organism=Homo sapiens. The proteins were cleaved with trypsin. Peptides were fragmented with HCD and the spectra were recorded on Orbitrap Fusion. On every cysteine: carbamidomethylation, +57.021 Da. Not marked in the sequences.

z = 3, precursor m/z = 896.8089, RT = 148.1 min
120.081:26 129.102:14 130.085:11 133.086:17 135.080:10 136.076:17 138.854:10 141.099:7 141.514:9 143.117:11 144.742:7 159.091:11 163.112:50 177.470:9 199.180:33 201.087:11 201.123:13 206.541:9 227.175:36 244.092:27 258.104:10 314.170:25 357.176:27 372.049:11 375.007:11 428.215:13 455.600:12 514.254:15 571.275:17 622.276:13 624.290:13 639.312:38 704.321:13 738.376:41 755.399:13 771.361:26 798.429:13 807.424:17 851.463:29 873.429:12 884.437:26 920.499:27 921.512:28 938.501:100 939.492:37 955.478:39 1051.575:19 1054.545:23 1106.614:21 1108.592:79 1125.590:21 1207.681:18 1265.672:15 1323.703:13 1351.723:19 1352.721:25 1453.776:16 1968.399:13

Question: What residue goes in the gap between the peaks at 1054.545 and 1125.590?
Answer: Here the gap is 71.045, a match for alanine (A) with its residue mass of 71.037.

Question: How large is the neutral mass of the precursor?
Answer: Using (m/z − 1.00728) × 3, the mass is 2687.405 Da.

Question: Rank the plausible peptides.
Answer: AELAEQEIAVALQDVGISLVNNYTK (confidence 99%)

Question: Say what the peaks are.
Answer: y(5) (639.312), y(6) (738.376), y(7) (851.463), y(8) (938.501), y(9) (1051.575), y(10) (1108.592), y(11) (1207.681), b(2) (201.087), b(3) (314.170), b(5) (514.254), b(7) (771.361), b(8) (884.437), b(9) (955.478), b(10) (1054.545), b(11) (1125.590), y(1)-18 (129.102), y(1)-17 (130.085), y(5)-17 (622.276), y(8)-18 (920.499), b(6)-18 (624.290), int. IS (201.123), int. QD (244.092), int. LQD (357.176), int. ALQD (428.215), Imm-Y (136.076)

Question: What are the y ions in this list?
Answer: y5, y6, y7, y8, y9, y10 and y11.

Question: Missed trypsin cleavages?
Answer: No, none.